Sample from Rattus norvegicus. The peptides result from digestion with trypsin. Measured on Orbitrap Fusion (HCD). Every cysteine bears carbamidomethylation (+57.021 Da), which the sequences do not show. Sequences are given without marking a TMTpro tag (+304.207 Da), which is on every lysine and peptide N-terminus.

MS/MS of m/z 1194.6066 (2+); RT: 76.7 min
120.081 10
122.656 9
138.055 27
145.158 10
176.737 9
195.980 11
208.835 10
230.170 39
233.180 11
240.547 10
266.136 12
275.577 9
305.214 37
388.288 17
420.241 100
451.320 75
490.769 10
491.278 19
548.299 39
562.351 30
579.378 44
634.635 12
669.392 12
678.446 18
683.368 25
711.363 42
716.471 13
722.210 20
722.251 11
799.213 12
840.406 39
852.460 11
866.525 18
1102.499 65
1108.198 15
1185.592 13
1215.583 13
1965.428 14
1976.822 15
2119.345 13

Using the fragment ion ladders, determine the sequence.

The precursor at m/z 1194.6066 with charge 2+ has a neutral mass of 2387.199 Da.

y series, C-terminal end first, starting from the mass of water plus a proton (19.018):
y1 451.320: +432.302 = K(+304.21)
y2 579.378: +128.058 = Q
y3 678.446: +99.068 = V
y5 866.525: +188.079 = a gap, perhaps G + M, or S + T
Gap between the last y ion and the whole peptide (MH+): 1521.68 = a stretch that the mass alone does not identify

b ions: N-terminus first, starting mass one proton (1.007):
b1 420.241: +419.234 = D with the terminal +304.21
b2 491.278: +71.037 = A
b3 548.299: +57.021 = G
b4 711.363: +163.064 = Y
b5 840.406: +129.043 = E
b7 1102.499: +262.093 = a gap, perhaps D + F, or M + M
b8 1215.583: +113.084 = L/I

Across the two ladders, b 1215.583 to the complement of y 866.525: 307.11 = a gap, perhaps C(+57.02) + F

That gives DAGYE[262.093 Da]L[307.11 Da][188.079 Da]VQK; these steps do not settle the rest. L stands for leucine or isoleucine, which have the same mass.

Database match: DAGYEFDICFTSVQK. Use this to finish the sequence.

- FD: calculated 262.095, observed 262.093
- C[Carbamidomethyl]F: calculated 307.099, observed 307.11
- TS: calculated 188.080, observed 188.079
Its calculated mass is 2387.196 Da, and the precursor gives 2387.199.

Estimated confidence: 99%
Assigned peaks: [(420.241, "b1"), (451.320, "y1"), (1102.499, "b7"), (579.378, "y2"), (711.363, "b4"), (840.406, "b5"), (548.299, "b3"), (305.214, "intact tag"), (562.351, "y2-17"), (683.368, "a4"), (491.278, "b2"), (866.525, "y5"), (678.446, "y3"), (1185.592, "parent-18(2+)"), (1215.583, "b8"), (120.081, "imm(F)")]